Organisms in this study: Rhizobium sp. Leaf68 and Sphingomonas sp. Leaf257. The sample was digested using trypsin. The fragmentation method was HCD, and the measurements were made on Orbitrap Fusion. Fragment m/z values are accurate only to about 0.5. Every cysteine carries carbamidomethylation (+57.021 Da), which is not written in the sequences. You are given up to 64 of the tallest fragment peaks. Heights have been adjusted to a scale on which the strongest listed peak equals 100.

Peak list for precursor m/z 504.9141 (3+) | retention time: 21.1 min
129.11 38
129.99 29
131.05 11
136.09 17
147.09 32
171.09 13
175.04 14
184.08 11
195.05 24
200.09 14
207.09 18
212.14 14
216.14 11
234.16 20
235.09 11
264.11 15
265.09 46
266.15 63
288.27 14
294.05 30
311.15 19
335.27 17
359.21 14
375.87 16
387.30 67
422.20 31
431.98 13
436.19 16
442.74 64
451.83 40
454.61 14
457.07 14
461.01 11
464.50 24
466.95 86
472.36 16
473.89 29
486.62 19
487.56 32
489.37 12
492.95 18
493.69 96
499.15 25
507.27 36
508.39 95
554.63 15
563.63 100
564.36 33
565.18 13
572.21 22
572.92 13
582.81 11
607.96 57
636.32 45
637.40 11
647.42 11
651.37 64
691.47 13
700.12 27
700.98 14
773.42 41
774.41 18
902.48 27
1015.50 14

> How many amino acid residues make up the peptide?
It has 14 residues.

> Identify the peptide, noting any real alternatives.
* NPSAQIEHEATTSK | almost certain, 99%

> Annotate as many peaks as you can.
129.11 = y1-H2O+, 147.09 = y1+, 184.08 = a2+, 195.05 = b2-NH3+, 212.14 = b2+, 216.14 = y2-H2O+, 234.16 = y2+, 335.27 = y3+, 387.30 = y7++, 436.19 = y4+, 451.83 = y8++, 466.95 = y13+++, 507.27 = y5+, 508.39 = y9++, 572.21 = y10++, 607.96 = y11++, 636.32 = y6+, 637.40 = y6+ M+1, 651.37 = y12++, 700.12 = y13++, 773.42 = y7+, 774.41 = y7+ M+1, 902.48 = y8+, 1015.50 = y9+

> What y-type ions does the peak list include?
y1, y2, y3, y4, y5, y6, y7, y8, y9, y10, y11, y12 and y13.

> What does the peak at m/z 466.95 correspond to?
m/z 466.95 is identified as y13+++, representing the last 13 residues (PSAQIEHEATTSK), charge 3+.